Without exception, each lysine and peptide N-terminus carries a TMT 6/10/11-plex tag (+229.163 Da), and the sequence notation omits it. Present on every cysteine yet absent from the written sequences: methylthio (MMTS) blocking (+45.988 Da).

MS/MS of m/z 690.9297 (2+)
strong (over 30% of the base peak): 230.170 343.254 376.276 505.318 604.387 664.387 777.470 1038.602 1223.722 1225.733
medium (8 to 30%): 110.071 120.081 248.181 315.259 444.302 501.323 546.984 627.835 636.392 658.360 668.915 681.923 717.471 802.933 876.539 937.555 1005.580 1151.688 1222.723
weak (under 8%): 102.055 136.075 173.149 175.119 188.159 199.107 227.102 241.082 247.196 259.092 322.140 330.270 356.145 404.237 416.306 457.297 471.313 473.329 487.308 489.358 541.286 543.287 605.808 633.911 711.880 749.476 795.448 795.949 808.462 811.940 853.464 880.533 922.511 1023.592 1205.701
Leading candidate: LTGYIVEK
Estimated confidence: doubtful, 35%
Competing matches: ITGYLVEK [doubtful, 30%]; ITGYIVEK [doubtful, 30%]
The I/L forms fit the peaks equally well.
Ions assigned under the best match: imm E (102.06), imm Y (136.08), tag ion (230.17), a1 (315.26), internal-TGY (322.14), b1 (343.25), y1 (376.28), a2 (416.31), b2 (444.30), a3 (473.33), y2-H2O (487.31), b3 (501.32), y2 (505.32), y3 (604.39), a4 (636.39), b4 (664.39), precursor-H2O^2+ (681.92), y4 (717.47), a5 (749.48), b5 (777.47), b6 (876.54), y5 (880.53), y6 (937.56), b7 (1005.58), y7 (1038.60)

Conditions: The sample was prepared from Mus musculus. Sample conditions: strain: C57BL/6J; material: quadriceps muscle; extract: TiO2 phosphopeptide enrichment (acetyl-lysine flow-through); sex: male; mixed groups: young, aged, aged + Corylin, pooled reference. The proteins had been digested by trypsin. Tandem mass spectra were obtained on Orbitrap Fusion Lumos.